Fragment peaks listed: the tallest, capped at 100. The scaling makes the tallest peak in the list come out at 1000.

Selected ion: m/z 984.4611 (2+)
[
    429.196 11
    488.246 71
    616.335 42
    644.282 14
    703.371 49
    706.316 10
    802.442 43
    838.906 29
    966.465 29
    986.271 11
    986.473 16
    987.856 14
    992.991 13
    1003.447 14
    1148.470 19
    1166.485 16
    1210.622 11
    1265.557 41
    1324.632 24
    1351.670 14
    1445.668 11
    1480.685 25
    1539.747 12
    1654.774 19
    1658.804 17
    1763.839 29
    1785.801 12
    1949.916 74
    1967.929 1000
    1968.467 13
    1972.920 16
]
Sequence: LAEDGGTGGGSTYVSKPVSW
Match probability: 99%
Modifications: none
Chemical formula: C86H130N22O31
Matched intensity: 86%
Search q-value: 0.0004
Source protein: Eukaryotic translation initiation factor 4B (EIF4B, P23588)
Protein's organism: Homo sapiens
Precursor neutral mass: 1966.908 Da
Peak annotations: 488.246 = y4 | 616.335 = y5 | 703.371 = y6 | 802.442 = y7 | 1210.622 = y11 | 1324.632 = y13 | 1539.747 = y16 | 1654.774 = y17 | 429.196 = b4 | 644.282 = b7 | 1003.447 = b12 | 1166.485 = b13 | 1265.557 = b14 | 1480.685 = b16 | 838.906 = b18²⁺ | 1763.839 = b19 | 1148.470 = b13-H2O | 1658.804 = b18-H2O | 1967.929 = precursor

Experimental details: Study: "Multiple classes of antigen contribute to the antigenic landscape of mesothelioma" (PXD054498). In terms of species, the sample is from Homo sapiens. The sample: material: pleural effusion cells; clinical group: epithelioid malignant pleural mesothelioma; extract: HLA class I peptides (W6/32 immunoprecipitation). The analysis was done without digesting the sample with a protease. The mass spectrometer used for acquisition was Bruker Daltonics timsTOF series.